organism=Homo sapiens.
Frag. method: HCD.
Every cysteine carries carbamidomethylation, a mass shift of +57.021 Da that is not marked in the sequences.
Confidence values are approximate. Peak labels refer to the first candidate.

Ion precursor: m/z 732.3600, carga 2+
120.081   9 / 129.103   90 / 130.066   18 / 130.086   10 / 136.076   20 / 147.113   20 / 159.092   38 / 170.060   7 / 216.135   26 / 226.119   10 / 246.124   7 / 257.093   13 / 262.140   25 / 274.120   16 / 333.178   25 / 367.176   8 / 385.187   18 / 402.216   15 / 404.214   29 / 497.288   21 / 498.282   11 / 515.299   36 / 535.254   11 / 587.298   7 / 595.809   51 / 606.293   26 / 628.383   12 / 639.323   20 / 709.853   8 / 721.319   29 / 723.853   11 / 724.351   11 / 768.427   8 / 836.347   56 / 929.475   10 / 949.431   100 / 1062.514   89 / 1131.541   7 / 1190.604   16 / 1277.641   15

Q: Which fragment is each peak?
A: 129.103: y1-18, 130.086: y1-17, 147.113: y1, 216.135: int. SK, 262.140: y2, 274.120: int. AMA, 333.178: y3, 404.214: y4, 535.254: y5, 587.298: y11-17(2+), 595.809: y11(2+), 606.293: y6, 639.323: y12(2+), 721.319: y7, 836.347: y8, 949.431: y9, 1062.514: y10, 1131.541: b11, 1190.604: y11, 1277.641: y12

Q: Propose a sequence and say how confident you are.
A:
- EGSKLLDDAMAADK 99%

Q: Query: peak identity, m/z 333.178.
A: m/z 333.178 is assigned as y3, that is, the last 3 residues (ADK), charge 1+.

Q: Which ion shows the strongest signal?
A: That peak, m/z 949.431, is y9: the last 9 residues (LDDAMAADK), charge 1+.

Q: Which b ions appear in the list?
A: b11.

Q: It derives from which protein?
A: Glyoxalase domain-containing protein 4 (GLOD4, Q9HC38), residues 285 to 298.